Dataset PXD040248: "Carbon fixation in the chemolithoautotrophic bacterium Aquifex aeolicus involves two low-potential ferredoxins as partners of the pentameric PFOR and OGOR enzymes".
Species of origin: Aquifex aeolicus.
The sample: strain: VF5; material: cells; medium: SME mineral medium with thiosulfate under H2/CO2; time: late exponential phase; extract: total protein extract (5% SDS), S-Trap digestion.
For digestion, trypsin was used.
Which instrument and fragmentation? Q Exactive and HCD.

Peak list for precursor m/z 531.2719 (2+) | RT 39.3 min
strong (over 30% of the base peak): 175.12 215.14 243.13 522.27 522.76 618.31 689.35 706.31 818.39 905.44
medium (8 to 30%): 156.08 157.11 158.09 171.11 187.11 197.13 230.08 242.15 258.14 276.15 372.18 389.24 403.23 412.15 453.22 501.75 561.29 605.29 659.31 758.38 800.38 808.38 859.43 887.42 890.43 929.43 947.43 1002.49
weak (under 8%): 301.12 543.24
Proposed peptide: RPFEEVER (99%)
Mods: none
Formula: C46H72N14O15
Calculated mass: 1060.5302 Da
Mass error: -0.9 ppm
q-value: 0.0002
Organism: Aquifex aeolicus
Measured neutral mass: 1060.529 Da
Order not fixed by the main ion series: F3-E5
Identified fragments: 175.12 -> y1, 403.23 -> y3, 808.38 -> y6, 905.44 -> y7, 453.22 -> y7++, 659.31 -> b5, 758.38 -> b6, 887.42 -> b7, 157.11 -> y1-H2O, 158.09 -> y1-NH3, 859.43 -> a7, 522.27 -> parent-H2O++, 522.76 -> parent-NH3++